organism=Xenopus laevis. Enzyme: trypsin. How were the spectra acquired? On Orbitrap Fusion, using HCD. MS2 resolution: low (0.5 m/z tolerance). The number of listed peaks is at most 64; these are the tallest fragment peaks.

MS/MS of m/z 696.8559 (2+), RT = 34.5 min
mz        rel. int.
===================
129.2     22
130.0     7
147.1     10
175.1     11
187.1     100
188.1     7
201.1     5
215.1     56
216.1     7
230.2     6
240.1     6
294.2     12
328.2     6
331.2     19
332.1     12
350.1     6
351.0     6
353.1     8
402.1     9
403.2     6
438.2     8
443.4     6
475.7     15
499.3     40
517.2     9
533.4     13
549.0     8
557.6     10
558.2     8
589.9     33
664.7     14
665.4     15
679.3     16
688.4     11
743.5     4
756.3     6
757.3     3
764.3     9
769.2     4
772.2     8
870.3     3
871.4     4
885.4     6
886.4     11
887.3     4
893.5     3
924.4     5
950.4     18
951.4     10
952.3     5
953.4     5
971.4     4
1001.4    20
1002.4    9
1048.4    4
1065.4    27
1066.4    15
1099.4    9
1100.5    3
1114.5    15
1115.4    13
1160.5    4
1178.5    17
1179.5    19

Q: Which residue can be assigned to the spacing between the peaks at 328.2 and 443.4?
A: The peaks are 115.2 apart, matching aspartate (D) with residue mass 115.0.

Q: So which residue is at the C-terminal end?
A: It is lysine (K).

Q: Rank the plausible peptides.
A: TLLDGENKVEM(ox)K (high)

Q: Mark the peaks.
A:
| m/z | ion |
|---|---|
| 187.1 | a(2) |
| 215.1 | b(2) |
| 589.9 | y(10) 2+ |
| 1065.4 | y(9) |
| 129.2 | y(1)-H2O |
| 950.4 | y(8) |
| 1178.5 | y(10) |
| 1066.4 | y(9) isotope |
| 475.7 | y(8) 2+ |
| 533.4 | y(9) 2+ |
| 294.2 | y(2) |
| 951.4 | y(8) isotope |
| 147.1 | y(1) |
| 1099.4 | b(10) |
| 764.3 | y(6) |
| 443.4 | b(4) |
| 328.2 | b(3) |
| 953.4 | b(9)-NH3 |
| 743.5 | b(7) |
| 1160.5 | y(10)-H2O |
| 871.4 | b(8) |
| 1048.4 | y(9)-NH3 |
| 1100.5 | b(10) isotope |
| 893.5 | y(7) |

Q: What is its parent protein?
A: Methylcrotonoyl-CoA carboxylase subunit alpha, mitochondrial (mccc1.S, Q6GMB7), residues 548 to 559; the same sequence is also encoded elsewhere (other genes: 1).

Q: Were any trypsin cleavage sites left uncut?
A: No cut occurred after K8, so the count is 1.